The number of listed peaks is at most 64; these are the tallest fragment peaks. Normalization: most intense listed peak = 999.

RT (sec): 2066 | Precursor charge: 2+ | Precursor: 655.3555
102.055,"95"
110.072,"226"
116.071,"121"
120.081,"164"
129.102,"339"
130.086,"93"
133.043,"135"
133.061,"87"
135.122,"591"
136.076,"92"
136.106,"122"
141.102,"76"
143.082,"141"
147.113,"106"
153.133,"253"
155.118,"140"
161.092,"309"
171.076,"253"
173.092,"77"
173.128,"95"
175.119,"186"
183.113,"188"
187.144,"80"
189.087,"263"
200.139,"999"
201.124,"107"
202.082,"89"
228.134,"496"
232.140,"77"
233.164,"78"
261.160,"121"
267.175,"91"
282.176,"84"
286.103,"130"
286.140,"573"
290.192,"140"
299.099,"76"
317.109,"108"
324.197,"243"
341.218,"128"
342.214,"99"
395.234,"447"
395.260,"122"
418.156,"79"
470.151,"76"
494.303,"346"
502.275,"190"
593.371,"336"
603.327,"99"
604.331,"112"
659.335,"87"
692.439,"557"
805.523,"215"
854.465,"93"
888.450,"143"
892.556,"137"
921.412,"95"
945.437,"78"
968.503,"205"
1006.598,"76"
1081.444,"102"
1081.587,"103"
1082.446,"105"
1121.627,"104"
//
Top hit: TSDNSIVVVAGNK(+6.02)
Conf.: 0.99
Other contenders: none in contention
Modified residues: a heavy SILAC label on K13
Chemical formula: C48[13C]6H94N16O21
Calculated monoisotopic mass: 1308.6981 Da
Precursor mass error: -1.2 ppm
Intensity explained: 46%
Bonds covered: 11 of 12
Protein: Myosin-binding protein C, fast-type (Mybpc2, Q5XKE0)
Protein's organism: Mus musculus
Precursor neutral mass: 1308.696 Da
Order not fixed by the main ion series: T1-S2
Fragment assignments:
153.133,y1
267.175,y2
324.197,y3
395.234,y4
494.303,y5
593.371,y6
692.439,y7
805.523,y8
892.556,y9
1006.598,y10
1121.627,y11
189.087,b2
418.156,b4
135.122,y1-H2O
136.106,y1-NH3
171.076,b2-H2O
286.103,b3-H2O
968.503,b10-H2O
161.092,a2
228.134,internal VAG
299.099,internal SDN-H2O
317.109,internal SDN

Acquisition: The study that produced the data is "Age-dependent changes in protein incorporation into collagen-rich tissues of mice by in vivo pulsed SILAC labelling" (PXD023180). The sample is from Mus musculus. Sample details: treatment: pulsed SILAC heavy lysine diet. Protease: trypsin. Fragmentation technique: HCD.